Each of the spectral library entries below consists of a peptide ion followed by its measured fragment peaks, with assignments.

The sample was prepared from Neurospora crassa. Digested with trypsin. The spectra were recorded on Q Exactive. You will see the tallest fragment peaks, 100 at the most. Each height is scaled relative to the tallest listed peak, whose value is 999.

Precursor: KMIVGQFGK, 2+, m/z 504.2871
101.072 52 immonium Q, 101.108 34 a1, 102.056 92, 104.053 69 immonium M, 110.072 140,
112.087 36, 115.087 27, 116.071 23, 120.081 155 immonium F, 127.087 27,
129.066 77, 129.103 619 y1-H2O, 130.087 123 y1-NH3, 136.076 82, 140.071 25,
141.103 44, 143.082 66, 143.118 36, 147.113 256 y1, 155.082 44,
157.134 95, 158.093 69, 159.092 229, 167.081 47, 167.119 38,
169.097 35, 171.113 53, 173.129 26, 175.119 293, 185.129 37,
185.165 28, 186.087 43, 186.124 30 y2-H2O, 191.085 26, 197.104 30,
197.129 196, 199.108 27, 200.140 24, 201.123 29, 204.135 96 y2,
213.160 30, 215.119 23, 215.139 131, 216.098 23, 217.135 68,
218.151 108, 219.151 36, 223.155 25, 226.120 51, 226.155 34,
227.103 81, 233.165 31, 243.080 24, 244.166 224, 245.130 61,
251.151 35, 260.143 23 b2, 260.197 23, 261.156 67, 262.156 131,
278.154 78, 285.157 51, 286.141 30, 313.128 42, 314.194 27,
317.219 34, 318.113 36, 325.163 32, 327.146 26, 333.193 37 y3-H2O,
342.188 99, 344.171 74, 351.203 111 y3, 358.107 43, 358.149 27,
388.257 31, 390.218 41, 429.145 29, 447.158 24, 460.230 112,
470.214 37, 477.258 999, 487.240 80, 488.228 56, 520.272 28,
536.283 104 y5, 629.309 24, 634.321 35, 635.349 93 y6, 647.321 28,
651.314 24, 670.367 24, 700.343 25, 748.437 79 y7, 761.379 31,
764.371 24, 767.419 35, 797.394 29, 821.419 60, 879.470 52 y8
Estimated confidence: 0.99

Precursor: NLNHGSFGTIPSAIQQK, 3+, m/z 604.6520
101.072 236 immonium Q, 104.053 765, 110.072 535 immonium H, 115.087 51, 116.071 56,
120.081 705 immonium F, 129.066 117, 129.103 601 y1-H2O, 130.087 188 y1-NH3, 133.043 155,
136.076 195, 141.102 49, 145.097 221, 147.113 230 y1, 149.075 243,
155.118 49, 156.078 266, 157.097 172, 158.093 131, 159.092 161,
159.113 64, 167.081 117, 173.093 211, 175.120 389, 183.150 54,
185.093 231, 185.165 65, 187.144 53, 199.108 143, 200.140 205 a2,
215.139 49, 227.103 55, 228.135 150 b2, 231.097 53, 233.165 52,
238.120 226 internal PSA-H2O, 239.114 136, 240.135 51, 242.150 123, 243.080 137,
252.110 52, 256.129 441 internal PSA, 257.126 318, 257.161 98 y2-H2O, 258.145 141 y2-NH3,
260.105 179, 272.160 50 internal GTI, 275.171 115 y2, 276.168 173, 288.204 51,
290.082 52, 341.219 311, 342.129 66, 349.150 52 internal GSFG, 358.173 58,
361.182 182, 367.162 62, 368.192 68, 369.213 173 internal GTIP, 371.684 51,
385.221 285 y3-H2O, 386.220 729 y7++, 387.205 151, 403.229 186 y3, 451.244 54 a4,
474.266 169, 479.241 155 b4, 497.271 185 internal PSAIQ, 498.253 50, 516.313 160 y4,
530.234 58, 536.258 144 b5, 569.246 64, 587.354 278 y5, 606.266 63 b6-NH3,
623.290 232 b6, 625.324 114, 660.347 226, 674.385 495 y6, 683.285 67,
752.344 49 b7-H2O, 754.419 109 y7-NH3, 770.351 141 b7, 771.439 999 y7, 773.419 62,
789.382 177, 806.346 49, 827.372 204 b8, 836.463 336, 884.406 185,
893.390 147, 900.427 51 a9, 907.508 351, 910.420 630 b9-H2O, 928.423 251 b9,
949.415 482, 980.447 108, 982.451 111, 1038.531 162, 1060.435 67
Estimated confidence: 0.99

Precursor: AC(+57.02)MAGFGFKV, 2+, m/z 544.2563
104.053 225 immonium M, 109.120 12, 110.072 20, 115.087 262, 120.081 301 immonium F,
126.055 29, 129.103 999, 130.066 26, 130.086 15, 133.043 75 immonium C(cam),
136.076 15, 147.113 53, 159.092 70, 167.081 19, 170.028 21,
170.060 47, 173.129 17, 175.090 28, 175.119 23, 177.103 74,
198.022 60, 203.084 42, 204.081 299 a2, 205.098 72, 215.049 360,
216.081 139, 222.123 15, 229.156 30 y2-NH3, 231.114 15, 232.075 573 b2,
243.135 18, 246.182 324 y2, 260.106 54 internal MAG, 262.119 112 internal GFG, 264.083 75,
272.106 83, 276.139 20, 276.171 134, 279.151 12, 288.135 12,
288.744 12, 292.079 32, 299.104 13, 300.102 17, 305.132 18,
307.144 22, 333.156 116 internal AGFG, 333.192 26 internal GFK, 344.126 12, 351.203 16,
352.167 19 internal FGF, 362.154 30, 363.116 88 b3, 371.172 20, 378.180 55,
381.191 101, 388.199 52, 393.250 61 y3, 409.185 51 internal GFGF, 435.203 78,
450.273 99 y4, 451.267 17, 452.231 121, 464.197 16, 480.223 31,
490.245 14, 509.217 24, 529.346 18, 535.257 17 precursor-H2O++, 583.269 22,
593.252 15, 597.337 62 y5, 612.255 12, 654.363 136 y6, 707.380 22,
725.397 167 y7, 771.468 19, 856.443 161 y8, 857.432 61, 900.509 20,
1036.303 16, 1091.407 16
Estimated confidence: 0.99

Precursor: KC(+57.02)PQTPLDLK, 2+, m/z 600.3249
101.071 15 immonium Q, 101.108 50 a1, 102.055 13, 110.072 47, 111.092 11,
116.017 16, 116.071 14, 129.103 999 y1-H2O, 130.087 150 y1-NH3, 133.043 121 immonium C(cam),
135.884 10, 147.113 254 y1, 165.102 57, 171.114 12, 172.072 12,
175.119 52, 181.097 17, 183.150 14, 185.094 12, 185.164 18,
198.125 40, 199.109 12, 201.123 88, 211.144 23, 217.138 79,
223.157 15, 226.119 123, 226.155 101, 227.084 13, 228.134 15,
229.118 81, 229.648 11, 242.186 19 y2-H2O, 244.111 22, 244.166 515,
245.132 154, 246.182 10, 254.095 63, 259.092 14, 260.197 263 y2,
271.122 107 b2-H2O, 272.106 104 b2-NH3, 283.141 13, 289.133 214 b2, 293.185 12 y5++,
309.155 13 internal PQT-H2O, 326.172 162 internal PLD, 327.168 165 internal PQT, 334.179 10, 356.145 16,
357.251 40, 358.163 20, 358.212 11, 365.685 15, 368.137 14,
375.223 59 y3, 386.150 14 internal C(+57.02)PQ, 389.002 10, 409.209 12, 411.260 19,
427.220 90 internal TPLD, 439.254 64 internal PLDL, 456.259 19 y8++, 485.188 43, 487.195 21 internal C(+57.02)PQT,
504.271 13, 514.243 12 b4, 537.304 13 internal PQTPL, 555.272 10, 564.775 11,
567.348 17 y5-H2O, 584.256 12, 585.361 292 y5, 585.448 12, 597.274 13 b5-H2O,
598.269 19 b5-NH3, 606.326 14, 615.281 11 b5, 634.319 46, 635.304 14,
652.330 125 internal PQTPLD, 653.446 11, 654.733 11, 668.400 15 y6-H2O, 686.409 101 y6,
730.366 77, 731.359 14, 797.437 44 y7-NH3, 812.368 15, 893.503 40 y8-H2O,
911.521 230 y8, 913.516 19, 940.444 50 b8, 1071.554 14 y9, 1188.596 11
Estimated confidence: 0.99